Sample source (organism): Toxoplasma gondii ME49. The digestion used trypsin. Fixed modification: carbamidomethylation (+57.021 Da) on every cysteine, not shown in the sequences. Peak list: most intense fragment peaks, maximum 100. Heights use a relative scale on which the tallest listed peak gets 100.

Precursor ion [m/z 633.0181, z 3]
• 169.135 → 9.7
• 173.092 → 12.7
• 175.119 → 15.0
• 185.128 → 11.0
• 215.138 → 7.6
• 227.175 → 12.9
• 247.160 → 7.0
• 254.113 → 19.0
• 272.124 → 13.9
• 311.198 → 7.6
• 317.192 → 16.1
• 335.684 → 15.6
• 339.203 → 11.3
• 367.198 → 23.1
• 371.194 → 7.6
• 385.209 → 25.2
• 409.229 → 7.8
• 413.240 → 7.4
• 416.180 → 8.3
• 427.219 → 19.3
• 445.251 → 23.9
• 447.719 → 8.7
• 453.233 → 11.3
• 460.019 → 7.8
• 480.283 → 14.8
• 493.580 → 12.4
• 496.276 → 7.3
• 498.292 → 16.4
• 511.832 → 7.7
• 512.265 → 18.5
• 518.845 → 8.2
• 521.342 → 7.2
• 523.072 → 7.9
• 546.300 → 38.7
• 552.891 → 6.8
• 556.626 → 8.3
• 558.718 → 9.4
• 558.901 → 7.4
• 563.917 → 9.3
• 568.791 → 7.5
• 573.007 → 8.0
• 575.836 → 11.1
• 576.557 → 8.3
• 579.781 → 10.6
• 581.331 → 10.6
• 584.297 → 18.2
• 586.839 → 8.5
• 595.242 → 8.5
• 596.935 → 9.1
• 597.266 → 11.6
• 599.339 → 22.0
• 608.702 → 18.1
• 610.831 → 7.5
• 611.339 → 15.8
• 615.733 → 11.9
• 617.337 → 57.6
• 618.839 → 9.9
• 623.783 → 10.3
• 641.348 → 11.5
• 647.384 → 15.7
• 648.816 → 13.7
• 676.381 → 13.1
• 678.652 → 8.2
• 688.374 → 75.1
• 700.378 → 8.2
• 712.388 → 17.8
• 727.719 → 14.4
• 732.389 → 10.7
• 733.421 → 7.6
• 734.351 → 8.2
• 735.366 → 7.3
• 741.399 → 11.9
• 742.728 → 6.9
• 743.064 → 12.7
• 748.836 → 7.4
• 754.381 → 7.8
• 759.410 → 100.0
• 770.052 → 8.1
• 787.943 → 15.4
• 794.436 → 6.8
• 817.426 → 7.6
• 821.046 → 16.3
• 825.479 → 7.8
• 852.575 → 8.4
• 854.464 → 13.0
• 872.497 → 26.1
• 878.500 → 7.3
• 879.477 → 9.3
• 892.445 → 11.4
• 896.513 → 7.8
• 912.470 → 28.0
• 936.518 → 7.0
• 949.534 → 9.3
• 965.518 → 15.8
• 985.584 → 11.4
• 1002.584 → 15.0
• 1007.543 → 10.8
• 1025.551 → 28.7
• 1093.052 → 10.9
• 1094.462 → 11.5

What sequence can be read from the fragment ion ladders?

The precursor at m/z 633.0181 with charge 3+ has a neutral mass of 1896.032 Da.

For the y series, read from the C-terminus and start from water plus a proton (19.018):
y1 175.119: +156.101 = R
y3 317.192: +142.073 = tentatively A + A
y4 445.251: +128.059 = Q
y5 546.300: +101.049 = T
y6 617.337: +71.037 = A
y7 688.374: +71.037 = A
y8 759.410: +71.036 = A
y9 872.497: +113.087 = L/I
y10 985.584: +113.087 = L/I
From the last y ion up to MH+: 911.46 = an unresolved gap

b series, reading in from the N-terminus, initial value a proton (1.007):
b? 272.124: +271.117 = a mass that would fit D + R
b? 385.209: +113.085 = L/I
b? 498.292: +113.083 = L/I
b? 599.339: +101.047 = T
b? 912.470: +313.131 = an unresolved gap
b? 1025.551: +113.081 = L/I

Reading, N- to C-terminus: <gap 271.117>LLT<gap 313.131>LLAAATQ<gap 142.073>R (unresolved stretches are given as masses). Each L may be isoleucine.

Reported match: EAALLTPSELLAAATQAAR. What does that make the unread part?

271.117 Da is EAA, whose residues add up to 271.117.
313.131 Da is PSE, whose residues add up to 313.127.
142.073 Da is AA, whose residues add up to 142.074.
The peptide's calculated mass is 1896.032 Da.

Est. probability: 99%
Peak labels: a2 = 173.092 | y1 = 175.119 | internal-AL = 185.128 | internal-LT = 215.138 | internal-LL = 227.175 | b3-H2O = 254.113 | b3 = 272.124 | y3 = 317.192 | y7-H2O 2+ = 335.684 | b4-H2O = 367.198 | b4 = 385.209 | internal-PSEL = 427.219 | y4 = 445.251 | b5-H2O = 480.283 | b5 = 498.292 | y5 = 546.300 | b6-H2O = 581.331 | b6 = 599.339 | internal-PSELLA = 611.339 | y6 = 617.337 | y13-NH3 2+ = 641.348 | y7 = 688.374 | y14 2+ = 700.378 | y8-H2O = 741.399 | y8 = 759.410 | y9 = 872.497 | b9 = 912.470 | y10 = 985.584 | b10-H2O = 1007.543 | b10 = 1025.551